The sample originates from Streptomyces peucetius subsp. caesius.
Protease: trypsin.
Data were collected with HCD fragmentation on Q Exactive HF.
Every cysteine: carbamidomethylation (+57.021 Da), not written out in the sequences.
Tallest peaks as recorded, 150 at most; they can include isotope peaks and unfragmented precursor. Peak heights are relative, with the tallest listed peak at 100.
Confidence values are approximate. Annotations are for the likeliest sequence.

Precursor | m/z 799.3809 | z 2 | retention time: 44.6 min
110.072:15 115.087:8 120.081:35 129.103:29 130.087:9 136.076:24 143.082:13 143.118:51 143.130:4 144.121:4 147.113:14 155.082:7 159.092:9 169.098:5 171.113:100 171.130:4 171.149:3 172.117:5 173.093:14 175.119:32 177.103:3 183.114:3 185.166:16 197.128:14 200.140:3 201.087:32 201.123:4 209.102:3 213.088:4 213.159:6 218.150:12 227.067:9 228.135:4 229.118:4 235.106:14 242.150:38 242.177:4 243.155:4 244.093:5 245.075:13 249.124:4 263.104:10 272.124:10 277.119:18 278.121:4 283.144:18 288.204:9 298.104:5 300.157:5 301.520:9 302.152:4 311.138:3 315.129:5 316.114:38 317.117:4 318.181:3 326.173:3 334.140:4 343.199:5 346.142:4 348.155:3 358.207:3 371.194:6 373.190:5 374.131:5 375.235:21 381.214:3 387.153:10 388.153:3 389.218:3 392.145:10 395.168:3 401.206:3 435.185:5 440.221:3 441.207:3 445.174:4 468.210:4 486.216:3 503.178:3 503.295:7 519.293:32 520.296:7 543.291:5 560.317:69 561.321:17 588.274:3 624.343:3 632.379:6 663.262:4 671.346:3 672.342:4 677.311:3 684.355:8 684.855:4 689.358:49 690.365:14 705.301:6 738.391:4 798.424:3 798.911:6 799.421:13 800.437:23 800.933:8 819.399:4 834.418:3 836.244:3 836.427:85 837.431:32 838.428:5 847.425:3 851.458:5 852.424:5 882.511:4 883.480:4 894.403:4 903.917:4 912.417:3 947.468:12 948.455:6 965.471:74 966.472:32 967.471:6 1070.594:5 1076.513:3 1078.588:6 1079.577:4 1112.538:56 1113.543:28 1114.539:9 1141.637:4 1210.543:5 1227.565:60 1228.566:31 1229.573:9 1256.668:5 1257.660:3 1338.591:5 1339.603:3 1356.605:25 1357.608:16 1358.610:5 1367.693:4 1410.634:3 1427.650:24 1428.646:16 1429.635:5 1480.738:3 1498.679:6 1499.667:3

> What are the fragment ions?
* 175.119 = y1 +R
* 288.204 = y2 +I
* 375.235 = y3 +S
* 503.295 = y4 +Q
* 560.317 = y5 +G
* 689.358 = y6 +E
* 836.427 = y7 +F
* 965.471 = y8 +E
* 1112.538 = y9 +F
* 1227.565 = y10 +D
* 1356.605 = y11 +E
* 1427.650 = y12 +A
* 1498.679 = y13 +A
* 171.113 = b2 +VA
* 242.150 = b3 +A
* 371.194 = b4 +E
* 486.216 = b5 +D
* 358.207 = y3-NH3
* 543.291 = y5-NH3
* 671.346 = y6-H2O
* 819.399 = y7-NH3
* 947.468 = y8-H2O
* 1210.543 = y10-NH3
* 1338.591 = y11-H2O
* 468.210 = b5-H2O
* 143.118 = a2
* 343.199 = a4
* 115.087 = internal AA-CO
* 143.082 = internal AA
* 173.093 = internal AE-CO
* 183.114 = internal SI-H2O
* 201.087 = internal AE
* 201.123 = internal SI
* 227.067 = internal ED-H2O
* 235.106 = internal DF-CO
* 245.075 = internal ED
* 249.124 = internal FE-CO
* 263.104 = internal DF
* 272.124 = internal AAE
* 277.119 = internal FE
* 298.104 = internal AED-H2O
* 315.129 = internal EGQ
* 316.114 = internal AED
* 334.140 = internal FEG
* 387.153 = internal AAED
* 392.145 = internal EDF
* 120.081 = immonium F
* 144.121 = a2 13C
* 172.117 = b2 13C
* 243.155 = b3 13C
* 278.121 = internal FE 13C
* 317.117 = internal AED 13C
* 388.153 = internal AAED 13C
* 561.321 = y5 13C
* 690.365 = y6 13C
* 837.431 = y7 13C
* 838.428 = y7 13C2
* 966.472 = y8 13C
* 967.471 = y8 13C2
* 1113.543 = y9 13C
* 1114.539 = y9 13C2
* 1228.566 = y10 13C
* 1229.573 = y10 13C2
* 1339.603 = y11-H2O 13C
* 1357.608 = y11 13C
* 1358.610 = y11 13C2
* 1428.646 = y12 13C

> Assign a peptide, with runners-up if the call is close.
VAAEDFEFEGQSIR
How sure: 99%

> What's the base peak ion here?
That's b2 at m/z 171.113, in other words the first 2 residues (VA), charge 1+.

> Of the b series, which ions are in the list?
b2, b3, b4 and b5.